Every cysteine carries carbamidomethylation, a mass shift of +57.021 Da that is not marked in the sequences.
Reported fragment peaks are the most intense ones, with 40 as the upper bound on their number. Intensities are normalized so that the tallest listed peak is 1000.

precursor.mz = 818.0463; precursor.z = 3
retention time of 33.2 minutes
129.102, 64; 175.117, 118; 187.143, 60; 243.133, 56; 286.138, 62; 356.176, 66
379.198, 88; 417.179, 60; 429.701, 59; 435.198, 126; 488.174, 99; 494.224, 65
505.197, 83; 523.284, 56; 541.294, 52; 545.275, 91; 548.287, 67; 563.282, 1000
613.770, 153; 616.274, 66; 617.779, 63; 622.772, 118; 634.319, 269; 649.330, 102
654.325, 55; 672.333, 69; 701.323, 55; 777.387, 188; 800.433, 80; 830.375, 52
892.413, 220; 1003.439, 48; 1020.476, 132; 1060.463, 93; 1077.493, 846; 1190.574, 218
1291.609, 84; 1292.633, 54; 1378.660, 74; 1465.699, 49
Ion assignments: y1 +R = 175.117, y3 +ME = 435.198, y4 +L = 548.287, y5 +T = 649.330, y6 +Q = 777.387, y7 +D = 892.413, y8 +Q = 1020.476, y9 +G = 1077.493, y10 +I = 1190.574, y11 +T = 1291.609, y12 +S = 1378.660, y13 +S = 1465.699, b4 = 488.174, b5 +K = 616.274, b7^2+ +LE = 429.701, b8^2+ +E = 494.224, y8-NH3 = 1003.439, y9-NH3 = 1060.463, b6-H2O^2+ = 356.176, b11-H2O^2+ = 622.772, int. LE = 243.133
Sequence: M[+15.9949]T[-18.0106]QEKLEESSTIGQDQTLMER (uncertain) / M[+15.9949]TQE[-18.0106]KLEESSTIGQDQTLMER (outside chance)
These differ only in where the modification sits.

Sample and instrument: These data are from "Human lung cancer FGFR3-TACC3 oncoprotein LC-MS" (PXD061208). The sample originates from Homo sapiens. Sample conditions: strain: A549; material: cell lysate immunoprecipitate; genotype: FGFR3 overexpression; extract: anti-FLAG immunoprecipitation. Digested with trypsin. Precursors were fragmented using HCD; instrument: Orbitrap Exploris 480.